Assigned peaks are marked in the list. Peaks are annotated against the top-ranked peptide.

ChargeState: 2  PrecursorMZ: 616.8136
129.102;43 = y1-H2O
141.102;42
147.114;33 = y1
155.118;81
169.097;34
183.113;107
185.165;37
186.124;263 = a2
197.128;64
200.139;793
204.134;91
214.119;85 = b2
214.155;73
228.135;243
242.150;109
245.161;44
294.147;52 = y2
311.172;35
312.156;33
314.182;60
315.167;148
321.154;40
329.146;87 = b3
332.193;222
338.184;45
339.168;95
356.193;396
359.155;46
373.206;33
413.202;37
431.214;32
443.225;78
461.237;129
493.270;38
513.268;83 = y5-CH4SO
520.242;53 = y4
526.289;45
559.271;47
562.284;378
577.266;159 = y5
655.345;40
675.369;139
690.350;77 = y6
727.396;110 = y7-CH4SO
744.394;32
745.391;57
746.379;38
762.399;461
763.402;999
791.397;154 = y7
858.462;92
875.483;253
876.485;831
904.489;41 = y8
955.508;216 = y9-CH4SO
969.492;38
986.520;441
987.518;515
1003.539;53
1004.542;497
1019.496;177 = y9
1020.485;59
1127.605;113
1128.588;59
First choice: NVDITLGPEM[Oxidation]K (90%)
Elemental formula: C52H89N13O19S; Precursor mass error: +0.7 ppm; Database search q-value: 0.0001; Species: Staphylococcus aureus; Observed mass: 1231.613 Da
Probably co-isolated: NLQISLTEQGK, 2+, precursor 615.84. Ions: y2 (204.134); b2 (228.135); y3 (332.193); b3 (356.193); y4 (461.237); y5 (562.284); y6 (675.369); y7 (762.399); y8 (875.483); y9 (1003.539)

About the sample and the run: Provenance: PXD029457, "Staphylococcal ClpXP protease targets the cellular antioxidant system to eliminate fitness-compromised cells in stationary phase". Source species: Staphylococcus aureus. Proteins were subjected to digestion with trypsin. These spectra were measured on Orbitrap Fusion Lumos.